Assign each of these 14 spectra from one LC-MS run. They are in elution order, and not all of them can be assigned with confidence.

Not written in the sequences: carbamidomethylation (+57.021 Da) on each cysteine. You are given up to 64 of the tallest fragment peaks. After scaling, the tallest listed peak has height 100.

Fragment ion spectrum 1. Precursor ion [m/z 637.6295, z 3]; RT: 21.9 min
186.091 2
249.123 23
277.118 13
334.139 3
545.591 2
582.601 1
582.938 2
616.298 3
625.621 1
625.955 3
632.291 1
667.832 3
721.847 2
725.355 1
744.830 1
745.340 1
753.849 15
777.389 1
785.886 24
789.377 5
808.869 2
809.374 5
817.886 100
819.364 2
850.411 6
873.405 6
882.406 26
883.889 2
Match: FEGAGDEEMRRPLM[Oxidation]EK
How sure: 0.55
Runners-up: FEGAGDEEM[Oxidation]RRPLMEK (0.30); anything else (0.15)
Positional isomers that this scan does not fully resolve.
Neutral mass: 1909.867 Da
Peak identities (best match):
a2	249.123
b2	277.118
b3	334.139
y14+++	545.591
y5-NH3	616.298
y10++	667.832
y12-NH3++	745.340
y12++	753.849
y14-CH4SO++	785.886
y13++	789.377
y14++	817.886
y15-CH4SO++	850.411
y15-H2O++	873.405
y15++	882.406

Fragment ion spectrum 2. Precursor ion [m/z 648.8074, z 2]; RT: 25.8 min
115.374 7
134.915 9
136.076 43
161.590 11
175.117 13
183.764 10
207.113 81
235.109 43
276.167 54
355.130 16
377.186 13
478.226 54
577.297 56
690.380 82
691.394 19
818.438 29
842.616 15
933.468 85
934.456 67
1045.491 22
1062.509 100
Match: AYQ[Deamidated]N[Deamidated]QLVSDTR
How sure: 0.95
Mods: deamidation on Q3 and deamidation on N4
Theoretical neutral mass: 1295.5994 Da
Intensity explained: 80%
Neutral mass: 1295.600 Da
Residues the ladder does not order: A1-Y2, S8-D9
Peak identities:
Y immonium	136.076
y1	175.117
a2	207.113
b2	235.109
y2	276.167
y4	478.226
y5	577.297
y6	690.380
y7	818.438
y8	933.468
y9-NH3	1045.491
y9	1062.509

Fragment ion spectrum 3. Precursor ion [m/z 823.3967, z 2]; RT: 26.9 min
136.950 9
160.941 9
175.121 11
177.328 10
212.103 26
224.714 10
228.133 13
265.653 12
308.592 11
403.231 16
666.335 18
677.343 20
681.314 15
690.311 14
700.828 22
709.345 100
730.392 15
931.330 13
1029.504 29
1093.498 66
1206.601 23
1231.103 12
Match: IDPNLSQ[Deamidated]M[Oxidation]QAQIDR
How sure: 0.65
Runners-up: IDPNLSQM[Oxidation]QAQ[Deamidated]IDR (0.10); IDPNLSQM[Oxidation]Q[Deamidated]AQIDR (0.10); anything else (0.15)
Positional isomers that this scan does not fully resolve.
Neutral mass: 1644.779 Da
Peak identities (best match):
y1	175.121
int(PN)	212.103
y3	403.231
y12-CH4SO++	677.343
y12-NH3++	700.828
y12++	709.345
y6	730.392
y9-CH4SO	1029.504
y9	1093.498
y10	1206.601

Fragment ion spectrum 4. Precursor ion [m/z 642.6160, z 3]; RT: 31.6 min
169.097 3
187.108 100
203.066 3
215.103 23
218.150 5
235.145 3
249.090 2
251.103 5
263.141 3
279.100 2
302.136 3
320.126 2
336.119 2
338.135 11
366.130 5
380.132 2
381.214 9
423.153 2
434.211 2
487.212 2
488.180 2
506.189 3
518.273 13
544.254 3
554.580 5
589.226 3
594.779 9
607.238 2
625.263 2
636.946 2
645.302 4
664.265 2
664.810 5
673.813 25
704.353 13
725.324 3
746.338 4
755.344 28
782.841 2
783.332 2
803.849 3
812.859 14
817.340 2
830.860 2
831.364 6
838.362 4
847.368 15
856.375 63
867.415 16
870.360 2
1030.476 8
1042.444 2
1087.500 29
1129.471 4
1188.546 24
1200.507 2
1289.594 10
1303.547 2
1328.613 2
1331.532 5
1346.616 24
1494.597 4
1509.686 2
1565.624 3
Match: DVSN[Deamidated]YGTTGYYWHYAK
How sure: 0.99
Mods: deamidation on N4
Theoretical neutral mass: 1924.8268 Da
Intensity explained: 84%
Neutral mass: 1924.826 Da
Residues the ladder does not order: D1-V2, A15-K16
Peak identities:
a2	187.108
int(SN[Deamidated])	203.066
b2	215.103
y2	218.150
int(N[Deamidated]Y-CO)	251.103
int(N[Deamidated]Y)	279.100
b3	302.136
int(N[Deamidated]YG)	336.119
int(SN[Deamidated]Y)	366.130
y3	381.214
int(SN[Deamidated]YG)	423.153
y6++	434.211
int(YWH)	487.212
y4	518.273
y8++	544.254
y9++	594.779
p-NH3+++	636.946
y10++	645.302
y11-H2O++	664.810
y11++	673.813
y5	704.353
y12-H2O++	746.338
y12++	755.344
y13-H2O++	803.849
y13++	812.859
y14-H2O++	847.368
y14++	856.375
y6	867.415
y7	1030.476
y8	1087.500
y9	1188.546
y10	1289.594
y11-H2O	1328.613
y11	1346.616
y12	1509.686

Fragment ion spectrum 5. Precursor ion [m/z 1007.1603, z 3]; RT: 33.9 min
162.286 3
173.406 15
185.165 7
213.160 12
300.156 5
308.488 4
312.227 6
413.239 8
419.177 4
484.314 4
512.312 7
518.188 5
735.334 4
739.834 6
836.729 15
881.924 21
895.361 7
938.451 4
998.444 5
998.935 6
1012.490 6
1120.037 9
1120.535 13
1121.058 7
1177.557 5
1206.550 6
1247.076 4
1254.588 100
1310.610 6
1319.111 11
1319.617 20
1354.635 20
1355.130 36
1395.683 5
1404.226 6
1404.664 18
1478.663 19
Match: VLVAEPGDSEFLPGERVESQ[Deamidated]QYAEVNR
How sure: 0.30
Runners-up: VLVAEPGDSEFLPGERVESQQ[Deamidated]YAEVNR (0.25); VLVAEPGDSEFLPGERVESQQYAEVN[Deamidated]R (0.25); anything else (0.20)
Positional isomers that this scan does not fully resolve.
Neutral mass: 3018.459 Da
Peak identities (best match):
a2	185.165
b2	213.160
int(VAE)	300.156
b3	312.227
int(LVAE)	413.239
a5	484.314
b5	512.312
y15++	881.924
y16++	938.451
y19++	1120.037
y19++ 13C	1120.535
y20++	1177.557
y10-H2O	1206.550
y22++	1254.588
y23-NH3++	1310.610
y23++	1319.111
y23++ 13C	1319.617
y24++	1354.635
y24++ 13C	1355.130

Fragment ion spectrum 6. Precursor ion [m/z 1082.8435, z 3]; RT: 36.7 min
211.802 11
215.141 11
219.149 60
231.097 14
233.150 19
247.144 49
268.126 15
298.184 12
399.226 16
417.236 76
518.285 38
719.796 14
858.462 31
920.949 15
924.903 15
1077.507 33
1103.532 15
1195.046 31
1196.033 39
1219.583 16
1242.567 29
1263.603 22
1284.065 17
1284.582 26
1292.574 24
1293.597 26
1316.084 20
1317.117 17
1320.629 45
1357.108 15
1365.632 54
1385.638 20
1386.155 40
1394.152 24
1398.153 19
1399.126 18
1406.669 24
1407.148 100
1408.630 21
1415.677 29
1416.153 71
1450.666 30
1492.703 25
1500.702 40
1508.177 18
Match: FVTEMNSYAQSLGLHHTHYGDPSGVTPSTL
How sure: 0.60
Runners-up: anything else (0.40)
Neutral mass: 3245.509 Da
Peak identities:
y2-H2O	215.141
a2	219.149
int(TE)	231.097
y2	233.150
b2	247.144
y4-H2O	399.226
y4	417.236
y5	518.285
y9	858.462
b21++	1195.046
y23++	1219.583
y26++	1385.638
b26-NH3++	1407.148
y28++	1500.702

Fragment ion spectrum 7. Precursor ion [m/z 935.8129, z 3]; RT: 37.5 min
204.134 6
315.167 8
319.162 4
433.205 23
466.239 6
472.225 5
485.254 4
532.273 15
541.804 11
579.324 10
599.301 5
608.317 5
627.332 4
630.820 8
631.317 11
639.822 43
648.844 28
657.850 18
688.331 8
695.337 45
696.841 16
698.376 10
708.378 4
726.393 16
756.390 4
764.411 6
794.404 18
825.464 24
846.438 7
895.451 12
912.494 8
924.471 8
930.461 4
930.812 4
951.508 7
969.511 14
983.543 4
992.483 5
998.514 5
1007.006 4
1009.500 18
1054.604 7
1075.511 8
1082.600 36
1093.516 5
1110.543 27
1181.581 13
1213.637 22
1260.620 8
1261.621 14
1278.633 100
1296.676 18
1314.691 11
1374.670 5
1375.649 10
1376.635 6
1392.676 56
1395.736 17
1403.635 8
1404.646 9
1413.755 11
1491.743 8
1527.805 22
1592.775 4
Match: VTHQLFVSGLMTVNPATNTVYVNN[Deamidated]GK
How sure: 0.98
Mods: deamidation on N24
Theoretical neutral mass: 2804.4167 Da
Intensity explained: 87%
Neutral mass: 2804.417 Da
Residues the ladder does not order: V1-Q4, G25-K26
Peak identities:
y2	204.134
int(TVN)	315.167
y3	319.162
y4	433.205
b4	466.239
y5	532.273
b10++	541.804
b5	579.324
y12-H2O++	630.820
y12-H2O++ 13C	631.317
y12++	639.822
b12-H2O++	648.844
b12++	657.850
y13-NH3++	688.331
y6	695.337
y13++	696.841
b13-H2O++	698.376
b6-H2O	708.378
b6	726.393
b14++	764.411
y7	794.404
b7	825.464
y8	895.451
b8	912.494
b9-H2O	951.508
b9	969.511
y9	1009.500
a10	1054.604
b10	1082.600
y10-NH3	1093.516
y10	1110.543
y11	1181.581
b11	1213.637
y12-H2O	1260.620
y12	1278.633
b12-H2O	1296.676
b12	1314.691
y13-H2O	1374.670
y13-NH3	1375.649
y13	1392.676
b13-H2O	1395.736
b13	1413.755
y14	1491.743
b14	1527.805
y15	1592.775

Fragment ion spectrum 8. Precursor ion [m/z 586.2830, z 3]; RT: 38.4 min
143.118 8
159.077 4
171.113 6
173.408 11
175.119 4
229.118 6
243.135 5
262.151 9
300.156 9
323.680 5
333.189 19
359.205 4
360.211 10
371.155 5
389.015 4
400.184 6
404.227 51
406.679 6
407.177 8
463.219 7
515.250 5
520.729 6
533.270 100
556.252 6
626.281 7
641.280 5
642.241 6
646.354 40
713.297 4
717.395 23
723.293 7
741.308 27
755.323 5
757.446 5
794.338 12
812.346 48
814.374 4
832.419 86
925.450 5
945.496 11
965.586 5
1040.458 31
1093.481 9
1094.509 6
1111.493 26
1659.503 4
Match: VADGGPEDAIDALEAASR
How sure: 0.99
Mods: none
Theoretical neutral mass: 1755.8275 Da
Intensity explained: 83%
Neutral mass: 1755.827 Da
Residues the ladder does not order: V1-A2, D3-G5, P6-E7
Peak identities:
a2	143.118
int(AS)	159.077
b2	171.113
y1	175.119
int(ID)	229.118
int(LE)	243.135
y2	262.151
int(DAI)	300.156
y6++	323.680
y3	333.189
b5	400.184
y4	404.227
y5	533.270
b7	626.281
int(PEDAID)	641.280
y6	646.354
y7	717.395
b8-H2O	723.293
b8	741.308
b9-H2O	794.338
b9	812.346
y8	832.419
y9	945.496
b11	1040.458
b12-H2O	1093.481
b12	1111.493

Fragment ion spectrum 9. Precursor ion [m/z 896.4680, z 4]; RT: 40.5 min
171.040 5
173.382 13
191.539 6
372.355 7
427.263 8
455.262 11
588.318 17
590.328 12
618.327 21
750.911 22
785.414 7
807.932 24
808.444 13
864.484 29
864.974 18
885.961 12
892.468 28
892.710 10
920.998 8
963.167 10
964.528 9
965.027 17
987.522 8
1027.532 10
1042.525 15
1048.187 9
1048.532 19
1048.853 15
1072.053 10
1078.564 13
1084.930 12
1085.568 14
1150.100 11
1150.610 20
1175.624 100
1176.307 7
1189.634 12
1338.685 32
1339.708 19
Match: GCLDIERPITKNEQ[Deamidated]SLLNPIGINCIRPFGTR
How sure: 0.35
Runners-up: GCLDIERPITKN[Deamidated]EQSLLNPIGINCIRPFGTR (0.35); GCLDIERPITKNEQSLLN[Deamidated]PIGINCIRPFGTR (0.10); anything else (0.20)
Positional isomers that this scan does not fully resolve.
Neutral mass: 3581.843 Da
Peak identities (best match):
y13++	750.911
y14++	807.932
y15++	864.484
y16++	920.998
y17++	964.528
y17++ 13C	965.027
y28+++	1084.930
y20++	1150.610
b21++	1175.624

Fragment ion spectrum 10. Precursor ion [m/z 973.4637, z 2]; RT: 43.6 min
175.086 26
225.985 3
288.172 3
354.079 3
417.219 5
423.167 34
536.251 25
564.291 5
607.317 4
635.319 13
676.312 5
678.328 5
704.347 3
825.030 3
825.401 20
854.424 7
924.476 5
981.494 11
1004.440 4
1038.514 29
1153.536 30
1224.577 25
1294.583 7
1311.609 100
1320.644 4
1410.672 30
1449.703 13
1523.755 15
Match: GYW[Oxidation]LVSADGGVFNFGNAR
How sure: 0.70
Runners-up: anything else (0.30)
Neutral mass: 1944.913 Da
Peak identities:
y4	417.219
b3	423.167
b4	536.251
y5	564.291
b5	635.319
y6	678.328
b6-H2O	704.347
y7	825.401
y16-H2O++	854.424
y8	924.476
y9	981.494
b10-H2O	1004.440
y10	1038.514
y11	1153.536
y12	1224.577
y13-NH3	1294.583
y13	1311.609
y14	1410.672
y15	1523.755

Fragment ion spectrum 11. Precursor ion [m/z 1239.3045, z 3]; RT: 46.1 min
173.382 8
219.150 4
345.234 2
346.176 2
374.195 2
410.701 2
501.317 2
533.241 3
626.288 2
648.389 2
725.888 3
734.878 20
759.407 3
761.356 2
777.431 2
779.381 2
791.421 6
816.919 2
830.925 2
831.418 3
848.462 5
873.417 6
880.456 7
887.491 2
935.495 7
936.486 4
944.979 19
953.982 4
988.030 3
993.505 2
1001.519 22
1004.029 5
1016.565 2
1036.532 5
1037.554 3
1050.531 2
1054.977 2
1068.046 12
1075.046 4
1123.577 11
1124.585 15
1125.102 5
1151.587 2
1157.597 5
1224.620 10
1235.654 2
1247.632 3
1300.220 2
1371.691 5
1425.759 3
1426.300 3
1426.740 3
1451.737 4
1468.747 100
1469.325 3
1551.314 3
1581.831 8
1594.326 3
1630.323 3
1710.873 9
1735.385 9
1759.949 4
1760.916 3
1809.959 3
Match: FVPNASYSGPVKPSLSQFVELPFTSTSAEFNVLR
How sure: 0.99
Mods: none
Theoretical neutral mass: 3714.8934 Da
Intensity explained: 69%
Neutral mass: 3714.892 Da
Residues the ladder does not order: F1-V2, P3-A5, S6-Y7, G9-K12, P13-Q17, N31-R34
Peak identities:
a2	219.150
int(PFT)	346.176
y4	501.317
y5	648.389
y13++	734.878
y6-H2O	759.407
b7-H2O	761.356
y6	777.431
b7	779.381
y14++	791.421
y7	848.462
b17++	880.456
y8	935.495
b18-H2O++	944.979
b18++	953.982
y9	1036.532
b20++	1068.046
y10	1123.577
b21++	1124.585
y11	1224.620
b12	1247.632
y12	1371.691
y26++	1425.759
y13-NH3	1451.737
y13	1468.747
y14	1581.831
y29++	1594.326
y15	1710.873
y32++	1735.385
y16	1809.959

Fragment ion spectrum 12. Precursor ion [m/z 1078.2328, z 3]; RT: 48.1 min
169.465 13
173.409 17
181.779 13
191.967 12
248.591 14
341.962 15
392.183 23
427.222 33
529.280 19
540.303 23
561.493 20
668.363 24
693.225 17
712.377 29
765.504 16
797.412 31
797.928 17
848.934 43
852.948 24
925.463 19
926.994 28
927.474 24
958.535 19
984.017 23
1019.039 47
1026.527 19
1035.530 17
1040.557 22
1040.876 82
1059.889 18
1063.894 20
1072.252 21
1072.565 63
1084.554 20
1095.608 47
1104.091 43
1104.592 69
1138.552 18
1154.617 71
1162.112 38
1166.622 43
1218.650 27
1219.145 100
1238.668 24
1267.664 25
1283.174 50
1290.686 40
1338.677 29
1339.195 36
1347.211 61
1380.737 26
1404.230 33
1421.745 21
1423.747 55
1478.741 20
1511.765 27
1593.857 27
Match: LPSELQQ[Deamidated]QTGLAIMQGIWAAHQQILATER
How sure: 0.75
Runners-up: LPSELQQQ[Deamidated]TGLAIMQGIWAAHQQILATER (0.20)
Positional isomers that this scan does not fully resolve.
Neutral mass: 3231.677 Da
Peak identities (best match):
b4	427.222
b5	540.303
b6	668.363
y12++	712.377
b7	797.412
y15-NH3++	852.948
b8	925.463
y16++	926.994
y8	958.535
y18++	1019.039
b9	1026.527
p-NH3+++	1072.565
y9	1095.608
y20++	1104.091
y20++ 13C	1104.592
y21++	1154.617
y10	1166.622
y22++	1218.650
b12	1267.664
y23++	1283.174
y24-NH3++	1338.677
y24++	1347.211
b13	1380.737
y12	1423.747
b14	1511.765
y14	1593.857

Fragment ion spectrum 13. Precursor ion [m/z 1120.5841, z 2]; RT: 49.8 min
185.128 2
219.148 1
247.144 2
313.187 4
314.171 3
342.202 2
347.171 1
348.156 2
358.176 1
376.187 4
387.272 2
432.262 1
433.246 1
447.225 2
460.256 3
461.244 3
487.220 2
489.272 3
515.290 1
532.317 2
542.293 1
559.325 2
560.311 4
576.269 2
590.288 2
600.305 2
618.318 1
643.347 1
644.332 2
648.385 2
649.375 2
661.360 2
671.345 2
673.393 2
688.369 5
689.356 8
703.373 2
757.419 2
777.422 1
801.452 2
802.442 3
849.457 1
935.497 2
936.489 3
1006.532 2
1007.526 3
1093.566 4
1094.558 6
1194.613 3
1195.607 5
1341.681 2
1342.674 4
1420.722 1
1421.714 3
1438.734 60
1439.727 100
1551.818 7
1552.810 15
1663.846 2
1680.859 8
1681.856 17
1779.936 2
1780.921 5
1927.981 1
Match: LAQFVELPFTSASAEFN[Deamidated]VLR
How sure: 0.70
Runners-up: anything else (0.30)
Neutral mass: 2239.154 Da
Peak identities:
b2	185.128
int(FV-CO)	219.148
int(FV)	247.144
b3	313.187
int(VEL)	342.202
int(AQF)	347.171
int(AEF)	348.156
int(FVE-H2O)	358.176
int(FVE)	376.187
y3	387.272
a4	432.262
b4	460.256
int(FVEL)	489.272
b5-NH3	542.293
b5	559.325
y5	649.375
b6-NH3	671.345
b6	688.369
b7	801.452
y7	849.457
y8	936.489
y9	1007.526
y10	1094.558
y11	1195.607
y12	1342.674
y13-H2O	1421.714
y13	1439.727
y14	1552.810
y15-H2O	1663.846
y15	1681.856
y16	1780.921
y17	1927.981

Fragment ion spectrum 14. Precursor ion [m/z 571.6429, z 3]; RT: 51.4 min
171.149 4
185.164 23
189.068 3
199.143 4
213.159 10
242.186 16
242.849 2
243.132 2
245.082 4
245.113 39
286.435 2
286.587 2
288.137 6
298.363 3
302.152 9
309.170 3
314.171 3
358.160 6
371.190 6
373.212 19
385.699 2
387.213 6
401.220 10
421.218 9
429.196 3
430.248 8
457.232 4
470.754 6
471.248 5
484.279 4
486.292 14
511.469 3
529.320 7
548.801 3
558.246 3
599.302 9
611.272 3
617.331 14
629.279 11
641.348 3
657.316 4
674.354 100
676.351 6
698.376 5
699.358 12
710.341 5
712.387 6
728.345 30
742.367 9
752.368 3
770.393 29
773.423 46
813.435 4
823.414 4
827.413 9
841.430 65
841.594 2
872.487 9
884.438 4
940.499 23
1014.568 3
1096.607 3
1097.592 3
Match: VIEDIEAAVVGMLKPE
How sure: 0.99
Mods: none
Theoretical neutral mass: 1711.9066 Da
Intensity explained: 77%
Neutral mass: 1711.907 Da
Residues the ladder does not order: V1-I2, E3-D4, I5-E6, P15-E16
Peak identities:
int(VV-CO)	171.149
a2	185.164
int(GM)	189.068
int(VV)	199.143
b2	213.159
int(LK)	242.186
int(IE)	243.132
y2	245.113
int(VGM)	288.137
int(GML)	302.152
y5++	309.170
int(IEA)	314.171
int(IED)	358.160
int(EAAV)	371.190
y3	373.212
y7++	387.213
int(VGML)	401.220
int(DIEA)	429.196
int(GMLK)	430.248
b4	457.232
int(IEDI)	471.248
y4	486.292
y5	617.331
y6	674.354
b6	699.358
y14-NH3++	742.367
b7	770.393
y7	773.423
a8	813.435
b8-H2O	823.414
b8	841.430
y8	872.487
b9	940.499
y10	1014.568

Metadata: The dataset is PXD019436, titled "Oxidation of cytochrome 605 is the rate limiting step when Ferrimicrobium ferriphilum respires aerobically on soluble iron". Species of origin: Ferrimicrobium acidiphilum DSM 19497. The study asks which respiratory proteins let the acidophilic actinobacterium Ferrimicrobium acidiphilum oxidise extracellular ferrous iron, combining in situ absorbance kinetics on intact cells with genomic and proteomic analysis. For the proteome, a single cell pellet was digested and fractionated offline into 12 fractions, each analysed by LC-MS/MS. Recorded for this sample: strain: DSM 19497; material: cells. The digesting enzyme was trypsin. Recorded with HCD fragmentation (instrument: Orbitrap Fusion).